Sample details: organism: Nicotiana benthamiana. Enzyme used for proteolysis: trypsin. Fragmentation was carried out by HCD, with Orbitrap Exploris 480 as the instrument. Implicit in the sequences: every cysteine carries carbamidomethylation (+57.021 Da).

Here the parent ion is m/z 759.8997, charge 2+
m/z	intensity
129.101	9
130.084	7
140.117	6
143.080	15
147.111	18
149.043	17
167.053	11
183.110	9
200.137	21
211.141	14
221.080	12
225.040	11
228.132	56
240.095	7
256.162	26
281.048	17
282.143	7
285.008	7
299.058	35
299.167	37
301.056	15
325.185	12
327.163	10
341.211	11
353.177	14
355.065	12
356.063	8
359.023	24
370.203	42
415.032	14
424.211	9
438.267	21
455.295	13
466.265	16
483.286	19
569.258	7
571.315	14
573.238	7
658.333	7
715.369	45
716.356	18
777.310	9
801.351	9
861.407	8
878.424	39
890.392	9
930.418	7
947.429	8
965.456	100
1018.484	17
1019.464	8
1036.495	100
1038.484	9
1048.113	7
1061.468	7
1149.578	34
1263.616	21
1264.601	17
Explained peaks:
129.101: y1-H2O
130.084: y1-NH3
143.080: b2
147.111: y1
200.137: internal LN-CO
228.132: internal LN
256.162: b3
299.167: internal ALN
341.211: internal LNL
353.177: b4-NH3
370.203: b4
455.295: a5
466.265: b5-NH3
483.286: b5
571.315: y5
715.369: y7
861.407: y8-NH3
878.424: y8
965.456: y9
1019.464: y10-NH3
1036.495: y10
1149.578: y11
1263.616: y12
Proposed sequence: AALNLASYGSSHSLK
Certainty: 99%
Other contenders: none found
Calculated mass: 1517.7838 Da | Intensity explained: 62% | Bond coverage: 9 of 14 | Precursor neutral mass: 1517.785 Da